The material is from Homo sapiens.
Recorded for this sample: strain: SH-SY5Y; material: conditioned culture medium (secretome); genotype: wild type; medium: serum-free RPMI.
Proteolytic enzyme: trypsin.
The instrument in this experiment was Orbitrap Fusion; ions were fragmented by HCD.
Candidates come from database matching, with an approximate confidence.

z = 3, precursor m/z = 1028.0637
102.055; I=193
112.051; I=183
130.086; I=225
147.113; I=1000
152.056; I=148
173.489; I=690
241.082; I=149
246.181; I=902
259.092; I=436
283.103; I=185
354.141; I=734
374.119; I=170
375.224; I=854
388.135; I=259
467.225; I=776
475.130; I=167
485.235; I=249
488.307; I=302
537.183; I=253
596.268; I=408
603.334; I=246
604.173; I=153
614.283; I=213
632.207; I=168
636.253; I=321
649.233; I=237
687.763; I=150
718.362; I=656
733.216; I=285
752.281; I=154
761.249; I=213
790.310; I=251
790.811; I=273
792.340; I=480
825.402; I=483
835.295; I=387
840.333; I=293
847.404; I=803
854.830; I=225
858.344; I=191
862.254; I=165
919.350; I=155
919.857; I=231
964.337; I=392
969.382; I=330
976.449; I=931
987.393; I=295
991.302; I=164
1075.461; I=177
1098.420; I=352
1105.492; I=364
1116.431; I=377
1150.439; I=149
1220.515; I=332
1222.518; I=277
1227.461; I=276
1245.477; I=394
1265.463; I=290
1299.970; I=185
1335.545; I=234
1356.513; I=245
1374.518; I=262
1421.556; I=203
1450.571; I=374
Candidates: {"E(cam)NAIEDEEEEEEEDDDEEEDDLEVK": 0.45, "something unlisted": 0.55}
Precursor neutral mass: 3081.169 Da
Peak labels: 102.055 [imm. E], 130.086 [y1-NH3], 147.113 [y1], 241.082 [int EE-H2O], 246.181 [y2], 259.092 [int EE], 283.103 [b2-H2O], 354.141 [b3-H2O], 374.119 [int EDE], 375.224 [y3], 388.135 [int EEE], 467.225 [b4-H2O], 475.130 [int EDDD], 485.235 [b4], 488.307 [y4], 596.268 [b5-H2O], 603.334 [y5], 614.283 [b5], 718.362 [y6], 790.310 [y13++], 790.811 [y13++ M+1], 840.333 [b7-H2O], 847.404 [y7], 854.830 [y14++], 858.344 [b7], 919.350 [y15++], 919.857 [y15++ M+1], 969.382 [b8-H2O], 976.449 [y8], 987.393 [b8], 1098.420 [b9-H2O], 1105.492 [y9], 1116.431 [b9], 1220.515 [y10], 1227.461 [b10-H2O], 1245.477 [b10], 1335.545 [y11], 1356.513 [b11-H2O], 1374.518 [b11], 1450.571 [y12]